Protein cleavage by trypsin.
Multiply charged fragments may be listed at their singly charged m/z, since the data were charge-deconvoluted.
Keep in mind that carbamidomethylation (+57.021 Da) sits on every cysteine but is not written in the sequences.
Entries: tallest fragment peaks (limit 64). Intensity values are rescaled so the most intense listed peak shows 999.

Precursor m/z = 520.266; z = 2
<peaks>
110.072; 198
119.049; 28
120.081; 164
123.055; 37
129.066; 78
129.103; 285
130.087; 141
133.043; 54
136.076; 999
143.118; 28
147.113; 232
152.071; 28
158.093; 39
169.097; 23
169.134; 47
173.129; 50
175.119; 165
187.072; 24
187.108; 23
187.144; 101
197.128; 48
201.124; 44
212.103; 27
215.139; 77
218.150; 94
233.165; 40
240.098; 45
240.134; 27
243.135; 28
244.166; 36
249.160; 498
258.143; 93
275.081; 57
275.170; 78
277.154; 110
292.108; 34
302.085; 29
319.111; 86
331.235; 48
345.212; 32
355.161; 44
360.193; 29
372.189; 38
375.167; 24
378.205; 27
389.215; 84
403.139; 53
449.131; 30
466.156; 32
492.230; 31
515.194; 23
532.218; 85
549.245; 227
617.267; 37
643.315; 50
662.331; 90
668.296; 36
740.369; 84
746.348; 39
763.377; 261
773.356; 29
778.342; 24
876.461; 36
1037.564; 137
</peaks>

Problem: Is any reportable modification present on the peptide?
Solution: No, none.

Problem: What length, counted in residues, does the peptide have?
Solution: The peptide is 8 residues long.

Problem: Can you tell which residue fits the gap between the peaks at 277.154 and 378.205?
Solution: The two peaks differ by 101.051; this matches threonine (T), residue mass 101.048.

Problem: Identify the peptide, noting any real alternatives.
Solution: YLTICNQK
Chance of being right: 0.99

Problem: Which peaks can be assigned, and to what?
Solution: y1-H2O 129.103, y1-NH3 130.087, C(cam) immonium 133.043, Y immonium 136.076, y1 147.113, int(LT-CO) 187.144, int(LT-H2O) 197.128, int(LT) 215.139, a2 249.160, y2-NH3 258.143, int(CN) 275.081, y2 275.170, b2 277.154, b3-H2O 360.193, y3-NH3 372.189, b3 378.205, y3 389.215, int(CNQ) 403.139, y4-NH3 532.218, y4 549.245, y5 662.331, y6-NH3 746.348, y6 763.377, y7 876.461

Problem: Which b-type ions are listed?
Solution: b2 and b3.

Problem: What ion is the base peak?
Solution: For m/z 136.076, the assignment is Y immonium: the immonium ion of tyrosine.

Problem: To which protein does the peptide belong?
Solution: DNA primase (SFRICE_009514, A0A2H1W7Q5, Spodoptera frugiperda), residues 57 to 64 (shared; other genes: 1).